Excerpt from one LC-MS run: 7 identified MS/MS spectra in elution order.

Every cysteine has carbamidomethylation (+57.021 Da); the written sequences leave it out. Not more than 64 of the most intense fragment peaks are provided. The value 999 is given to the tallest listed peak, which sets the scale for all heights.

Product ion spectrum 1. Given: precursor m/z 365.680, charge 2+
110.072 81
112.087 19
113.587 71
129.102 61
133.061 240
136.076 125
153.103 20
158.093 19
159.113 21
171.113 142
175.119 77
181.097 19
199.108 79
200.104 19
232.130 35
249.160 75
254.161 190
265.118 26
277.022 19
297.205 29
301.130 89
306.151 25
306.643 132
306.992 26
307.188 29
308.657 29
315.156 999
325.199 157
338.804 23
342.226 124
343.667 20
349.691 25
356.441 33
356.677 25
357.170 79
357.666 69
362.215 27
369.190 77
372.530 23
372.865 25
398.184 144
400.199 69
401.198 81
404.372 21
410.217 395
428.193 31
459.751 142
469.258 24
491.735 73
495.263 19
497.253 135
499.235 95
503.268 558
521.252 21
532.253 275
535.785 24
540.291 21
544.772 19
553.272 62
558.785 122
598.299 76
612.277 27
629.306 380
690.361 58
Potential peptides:
#1 TPYHVN (strong, 95%)
Chemical formula: C33H47N9O10; Theoretical neutral mass: 729.3446 Da
Marked peaks:
| m/z | ion |
|---|---|
| 133.061 | y1 |
| 232.130 | y2 |
| 369.190 | y3 |
| 532.253 | y4 |
| 629.306 | y5 |
| 315.156 | y5^2 |
| 199.108 | b2 |
| 499.235 | b4 |
| 598.299 | b5 |
| 612.277 | y5-NH3 |
| 306.643 | y5-NH3^2 |
| 181.097 | b2-H2O |
| 171.113 | a2 |
| 356.677 | precursor-H2O^2 |
| 357.170 | precursor-NH3^2 |
| 301.130 | int YH |
| 398.184 | int PYH |
| 400.199 | int YHV |
| 497.253 | int PYHV |
| 110.072 | Imm-H |
| 136.076 | Imm-Y |

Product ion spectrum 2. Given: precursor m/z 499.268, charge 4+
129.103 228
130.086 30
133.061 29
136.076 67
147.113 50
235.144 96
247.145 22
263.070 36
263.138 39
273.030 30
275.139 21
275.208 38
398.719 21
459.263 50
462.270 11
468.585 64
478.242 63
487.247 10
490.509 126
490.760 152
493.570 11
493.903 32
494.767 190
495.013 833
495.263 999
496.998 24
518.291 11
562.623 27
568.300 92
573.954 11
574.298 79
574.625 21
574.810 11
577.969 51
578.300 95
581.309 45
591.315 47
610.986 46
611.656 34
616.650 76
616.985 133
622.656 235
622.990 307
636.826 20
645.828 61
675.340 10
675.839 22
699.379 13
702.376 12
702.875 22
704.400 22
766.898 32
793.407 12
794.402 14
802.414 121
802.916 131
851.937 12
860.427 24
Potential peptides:
#1 KYVAEIEKEKEENEKK (very strong, 99%)
Chemical formula: C87H144N22O31; Theoretical neutral mass: 1993.0368 Da
Marked peaks:
| m/z | ion |
|---|---|
| 147.113 | y1 |
| 275.208 | y2 |
| 518.291 | y4 |
| 581.309 | y9^2 |
| 645.828 | y10^2 |
| 702.376 | y11^2 |
| 468.585 | y11^3 |
| 766.898 | y12^2 |
| 802.414 | y13^2 |
| 851.937 | y14^2 |
| 568.300 | y14^3 |
| 622.656 | y15^3 |
| 462.270 | b4 |
| 591.315 | b5 |
| 704.400 | b6 |
| 860.427 | b14^2 |
| 573.954 | b14^3 |
| 616.650 | b15^3 |
| 129.103 | y1-H2O |
| 130.086 | y1-NH3 |
| 636.826 | y10-H2O^2 |
| 793.407 | y13-H2O^2 |
| 275.139 | b2-NH3 |
| 494.767 | precursor-H2O^4 |
| 495.013 | precursor-NH3^4 |
| 235.144 | int YV-CO |
| 263.138 | int YV |
| 136.076 | Imm-Y |
| 495.263 | precursor-NH3^4 isotope |
| 616.985 | b15^3 isotope |
| 622.990 | y15^3 isotope |
| 802.916 | y13^2 isotope |

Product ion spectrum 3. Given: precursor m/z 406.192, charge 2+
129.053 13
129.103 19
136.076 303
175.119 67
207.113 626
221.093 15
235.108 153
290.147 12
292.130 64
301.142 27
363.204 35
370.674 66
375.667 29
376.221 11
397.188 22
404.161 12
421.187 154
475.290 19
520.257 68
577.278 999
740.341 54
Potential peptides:
#1 AYGVMDR (very strong, 99%)
Chemical formula: C34H54N10O11S; Theoretical neutral mass: 810.3694 Da
Marked peaks:
| m/z | ion |
|---|---|
| 175.119 | y1 |
| 290.147 | y2 |
| 421.187 | y3 |
| 520.257 | y4 |
| 577.278 | y5 |
| 740.341 | y6 |
| 370.674 | y6^2 |
| 235.108 | b2 |
| 292.130 | b3 |
| 404.161 | y3-NH3 |
| 207.113 | a2 |
| 397.188 | precursor-H2O^2 |
| 221.093 | int YG |
| 136.076 | Imm-Y |

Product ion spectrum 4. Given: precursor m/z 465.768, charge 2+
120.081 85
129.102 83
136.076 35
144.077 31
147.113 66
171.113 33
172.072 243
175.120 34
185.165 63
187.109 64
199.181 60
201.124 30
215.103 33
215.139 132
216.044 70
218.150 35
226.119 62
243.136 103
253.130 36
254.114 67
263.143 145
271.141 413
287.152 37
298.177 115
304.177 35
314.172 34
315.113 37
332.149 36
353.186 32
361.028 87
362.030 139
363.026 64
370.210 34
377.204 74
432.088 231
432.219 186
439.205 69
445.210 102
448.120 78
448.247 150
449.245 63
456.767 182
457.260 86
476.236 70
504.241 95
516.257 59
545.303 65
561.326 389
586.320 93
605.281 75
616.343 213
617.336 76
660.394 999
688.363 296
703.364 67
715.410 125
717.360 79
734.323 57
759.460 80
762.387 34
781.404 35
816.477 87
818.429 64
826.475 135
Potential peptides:
#1 NGVVLATEK (very strong, 99%)
Chemical formula: C40H71N11O14; Theoretical neutral mass: 929.5182 Da
Marked peaks:
| m/z | ion |
|---|---|
| 147.113 | y1 |
| 377.204 | y3 |
| 561.326 | y5 |
| 660.394 | y6 |
| 759.460 | y7 |
| 816.477 | y8 |
| 172.072 | b2 |
| 271.141 | b3 |
| 370.210 | b4 |
| 129.102 | y1-H2O |
| 253.130 | b3-H2O |
| 254.114 | b3-NH3 |
| 353.186 | b4-NH3 |
| 144.077 | a2 |
| 456.767 | precursor-H2O^2 |

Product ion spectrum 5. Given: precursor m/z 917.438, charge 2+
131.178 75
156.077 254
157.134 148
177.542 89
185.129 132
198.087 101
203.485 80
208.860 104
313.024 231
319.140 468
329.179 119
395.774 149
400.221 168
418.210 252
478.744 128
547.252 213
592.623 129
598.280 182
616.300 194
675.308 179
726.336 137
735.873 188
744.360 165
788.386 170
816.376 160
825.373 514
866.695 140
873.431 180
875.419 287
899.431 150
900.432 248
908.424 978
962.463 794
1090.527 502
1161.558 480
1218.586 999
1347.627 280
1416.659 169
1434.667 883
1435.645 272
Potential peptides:
#1 AIGSASEGAQSSLQEVYH (very strong, 99%)
Chemical formula: C77H120N22O30; Theoretical neutral mass: 1832.8541 Da
Marked peaks:
| m/z | ion |
|---|---|
| 156.077 | y1 |
| 319.140 | y2 |
| 418.210 | y3 |
| 547.252 | y4 |
| 675.308 | y5 |
| 788.386 | y6 |
| 875.419 | y7 |
| 962.463 | y8 |
| 1090.527 | y9 |
| 1161.558 | y10 |
| 1218.586 | y11 |
| 1347.627 | y12 |
| 1434.667 | y13 |
| 825.373 | y16^2 |
| 185.129 | b2 |
| 329.179 | b4 |
| 400.221 | b5 |
| 616.300 | b7 |
| 744.360 | b9 |
| 1416.659 | b15 |
| 816.376 | y16-H2O^2 |
| 598.280 | b7-H2O |
| 726.336 | b9-H2O |
| 157.134 | a2 |
| 908.424 | precursor-H2O^2 |

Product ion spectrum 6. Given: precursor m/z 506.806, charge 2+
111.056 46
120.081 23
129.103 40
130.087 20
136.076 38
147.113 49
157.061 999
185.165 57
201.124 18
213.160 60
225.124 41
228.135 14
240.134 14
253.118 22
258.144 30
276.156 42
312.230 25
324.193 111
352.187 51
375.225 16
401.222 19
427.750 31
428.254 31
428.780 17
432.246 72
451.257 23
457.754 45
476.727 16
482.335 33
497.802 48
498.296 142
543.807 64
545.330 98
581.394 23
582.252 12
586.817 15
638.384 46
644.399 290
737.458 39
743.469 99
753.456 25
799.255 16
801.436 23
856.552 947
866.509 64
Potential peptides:
#1 (+42.01)-NIVVLGVEK (very strong, 99%)
Chemical formula: C46H81N11O14; Theoretical neutral mass: 1011.5964 Da
Marked peaks:
| m/z | ion |
|---|---|
| 147.113 | y1 |
| 276.156 | y2 |
| 375.225 | y3 |
| 432.246 | y4 |
| 545.330 | y5 |
| 644.399 | y6 |
| 743.469 | y7 |
| 856.552 | y8 |
| 428.780 | y8^2 |
| 157.061 | b1 |
| 638.384 | b6 |
| 737.458 | b7 |
| 866.509 | b8 |
| 129.103 | y1-H2O |
| 130.087 | y1-NH3 |
| 258.144 | y2-H2O |
| 253.118 | b2-NH3 |
| 352.187 | b3-NH3 |
| 451.257 | b4-NH3 |
| 497.802 | precursor-H2O^2 |
| 498.296 | precursor-NH3^2 |
| 185.165 | int IV-CO |
| 213.160 | int IV |
| 312.230 | int IVV |

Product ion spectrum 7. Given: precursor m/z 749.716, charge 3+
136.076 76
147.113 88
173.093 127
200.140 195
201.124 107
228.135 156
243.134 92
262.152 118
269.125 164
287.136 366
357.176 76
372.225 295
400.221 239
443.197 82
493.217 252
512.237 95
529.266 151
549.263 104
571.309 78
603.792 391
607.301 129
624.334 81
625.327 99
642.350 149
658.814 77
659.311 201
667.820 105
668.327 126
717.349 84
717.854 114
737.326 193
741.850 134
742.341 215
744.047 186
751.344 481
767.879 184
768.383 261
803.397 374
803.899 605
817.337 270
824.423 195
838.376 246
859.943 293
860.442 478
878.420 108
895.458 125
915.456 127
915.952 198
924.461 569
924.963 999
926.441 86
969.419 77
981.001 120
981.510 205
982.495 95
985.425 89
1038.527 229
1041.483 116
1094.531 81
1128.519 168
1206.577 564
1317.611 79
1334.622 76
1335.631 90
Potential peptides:
#1 ATNIELATVQPGQNFHMFTK (very strong, 99%)
Chemical formula: C100H155N27O30S; Theoretical neutral mass: 2246.1154 Da
Marked peaks:
| m/z | ion |
|---|---|
| 147.113 | y1 |
| 1206.577 | y10 |
| 603.792 | y10^2 |
| 1334.622 | y11 |
| 667.820 | y11^2 |
| 717.349 | y12^2 |
| 767.879 | y13^2 |
| 803.397 | y14^2 |
| 859.943 | y15^2 |
| 924.461 | y16^2 |
| 981.001 | y17^2 |
| 173.093 | b2 |
| 287.136 | b3 |
| 400.221 | b4 |
| 529.266 | b5 |
| 642.350 | b6 |
| 1317.611 | y11-NH3 |
| 658.814 | y11-H2O^2 |
| 659.311 | y11-NH3^2 |
| 915.456 | y16-H2O^2 |
| 915.952 | y16-NH3^2 |
| 269.125 | b3-H2O |
| 512.237 | b5-NH3 |
| 624.334 | b6-H2O |
| 625.327 | b6-NH3 |
| 372.225 | a4 |
| 744.047 | precursor-NH3^3 |
| 200.140 | int NI-CO |
| 201.124 | int TV |
| 228.135 | int NI |
| 243.134 | int IE |
| 357.176 | int NIE |
| 668.327 | y11^2 isotope |
| 717.854 | y12^2 isotope |
| 768.383 | y13^2 isotope |
| 803.899 | y14^2 isotope |
| 860.442 | y15^2 isotope |
| 924.963 | y16^2 isotope |
| 981.510 | y17^2 isotope |
| 1335.631 | y11 isotope |

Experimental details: The specimen is from Homo sapiens. Peptide fragmentation: HCD.